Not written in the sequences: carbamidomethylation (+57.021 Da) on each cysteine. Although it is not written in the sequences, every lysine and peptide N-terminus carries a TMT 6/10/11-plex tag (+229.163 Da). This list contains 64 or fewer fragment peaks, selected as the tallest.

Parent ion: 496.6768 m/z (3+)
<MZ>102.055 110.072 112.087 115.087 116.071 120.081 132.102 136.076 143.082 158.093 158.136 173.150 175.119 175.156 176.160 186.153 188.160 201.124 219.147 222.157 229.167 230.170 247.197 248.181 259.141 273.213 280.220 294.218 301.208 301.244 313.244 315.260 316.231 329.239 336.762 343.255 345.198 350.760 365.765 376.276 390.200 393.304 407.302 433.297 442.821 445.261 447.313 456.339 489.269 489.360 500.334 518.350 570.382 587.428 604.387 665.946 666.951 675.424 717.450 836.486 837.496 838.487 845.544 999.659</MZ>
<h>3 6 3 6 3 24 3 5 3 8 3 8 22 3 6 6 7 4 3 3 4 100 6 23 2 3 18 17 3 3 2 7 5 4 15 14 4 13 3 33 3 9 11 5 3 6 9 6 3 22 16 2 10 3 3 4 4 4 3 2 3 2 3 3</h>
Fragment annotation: y1+ +K 376.276 | y2+ +I 489.360 | y3+ +D 604.387 | y4+ +A 675.424 | b1+ +K 587.428 | b1++ 294.218 | b2++ +L 350.760 | b3++ +L 407.302 | b4++ +A 442.821 | b5+ +D 999.659 | b5++ 500.334 | intact tag 230.170
Best hit: KLLADIK - confident
Precursor error: +2.0 ppm | Measured neutral mass: 1487.009 Da | Order not shown by the fragments: none

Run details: organism=Emiliania huxleyi. The protein sample was treated with trypsin for digestion. Setup: Q Exactive HF, HCD.